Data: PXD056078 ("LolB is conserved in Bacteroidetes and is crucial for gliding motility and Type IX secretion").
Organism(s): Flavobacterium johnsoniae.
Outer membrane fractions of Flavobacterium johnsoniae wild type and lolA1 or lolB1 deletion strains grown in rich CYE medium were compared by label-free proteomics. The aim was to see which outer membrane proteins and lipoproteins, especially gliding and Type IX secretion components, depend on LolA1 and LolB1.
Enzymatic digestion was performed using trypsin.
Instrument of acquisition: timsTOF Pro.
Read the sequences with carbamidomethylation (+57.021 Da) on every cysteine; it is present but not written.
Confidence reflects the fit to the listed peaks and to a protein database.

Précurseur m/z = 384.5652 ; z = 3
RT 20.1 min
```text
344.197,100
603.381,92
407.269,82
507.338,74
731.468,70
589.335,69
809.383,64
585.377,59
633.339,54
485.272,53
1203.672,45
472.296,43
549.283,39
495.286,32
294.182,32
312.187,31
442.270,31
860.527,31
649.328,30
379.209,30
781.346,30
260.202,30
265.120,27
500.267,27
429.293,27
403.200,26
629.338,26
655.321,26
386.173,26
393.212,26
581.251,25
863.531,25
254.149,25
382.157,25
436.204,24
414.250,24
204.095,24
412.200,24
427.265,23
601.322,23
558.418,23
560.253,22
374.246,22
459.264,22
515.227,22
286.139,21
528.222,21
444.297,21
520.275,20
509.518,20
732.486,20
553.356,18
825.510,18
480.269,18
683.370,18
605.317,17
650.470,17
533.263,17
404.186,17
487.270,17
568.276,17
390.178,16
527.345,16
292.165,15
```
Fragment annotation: y2 (260.202); y3 (407.269); y5 (603.381); y6 (731.468); y7 (860.527); b2 (292.165); b3-H2O (403.200); b3-NH3 (404.186); b5-NH3 (629.338); a3 (393.212); int(PVF) (344.197); int(KPVF) (472.296)
Best candidate: KYEKPVFLK, probability 90%
Mods: none | Calculated mass: 1150.6750 Da